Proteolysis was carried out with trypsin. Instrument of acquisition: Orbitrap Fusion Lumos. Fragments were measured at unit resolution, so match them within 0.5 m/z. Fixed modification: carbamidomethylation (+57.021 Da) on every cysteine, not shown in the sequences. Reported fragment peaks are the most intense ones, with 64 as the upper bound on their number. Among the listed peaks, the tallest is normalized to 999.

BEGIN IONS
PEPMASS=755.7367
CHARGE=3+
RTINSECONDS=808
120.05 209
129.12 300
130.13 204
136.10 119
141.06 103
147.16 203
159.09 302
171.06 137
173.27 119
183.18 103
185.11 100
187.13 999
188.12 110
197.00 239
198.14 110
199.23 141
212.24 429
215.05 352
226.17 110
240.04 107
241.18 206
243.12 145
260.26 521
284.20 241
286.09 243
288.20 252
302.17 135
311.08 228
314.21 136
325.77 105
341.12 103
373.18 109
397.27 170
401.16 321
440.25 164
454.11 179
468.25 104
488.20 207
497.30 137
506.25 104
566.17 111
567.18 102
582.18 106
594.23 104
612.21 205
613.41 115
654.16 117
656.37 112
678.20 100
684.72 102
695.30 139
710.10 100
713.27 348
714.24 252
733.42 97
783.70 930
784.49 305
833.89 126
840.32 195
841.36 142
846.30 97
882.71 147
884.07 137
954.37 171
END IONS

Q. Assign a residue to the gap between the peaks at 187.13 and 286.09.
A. The distance between the peaks is 98.96, which fits the residue mass of valine (V), 99.07.

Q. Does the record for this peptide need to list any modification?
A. Negative.

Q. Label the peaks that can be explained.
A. [(147.16, "y1 +K"), (260.26, "y2 +I"), (488.20, "y4 +LD"), (656.37, "y6 +PA"), (713.27, "y7 +G"), (678.20, "y13 2+"), (783.70, "y15 2+ +PN"), (840.32, "y16 2+ +L"), (187.13, "b2 +GE"), (286.09, "b3 +V"), (401.16, "b4 +D"), (129.12, "y1-H2O"), (243.12, "y2-NH3"), (159.09, "a2")]

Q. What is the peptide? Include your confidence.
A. GEVDVSLPNVEGDLKGPALDIK
ID confidence: almost certain
Next best: none found

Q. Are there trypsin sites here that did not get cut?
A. Yes: after K15 (1 in all).

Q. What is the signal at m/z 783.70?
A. The signal at m/z 783.70 is annotated y15 2+: the last 15 residues (PNVEGDLKGPALDIK), charge 2+.

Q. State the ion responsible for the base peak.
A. m/z 187.13 is assigned as b2, that is, the first 2 residues (GE), charge 1+.

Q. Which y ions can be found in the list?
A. y1, y2, y4, y6, y7, y13, y15 and y16.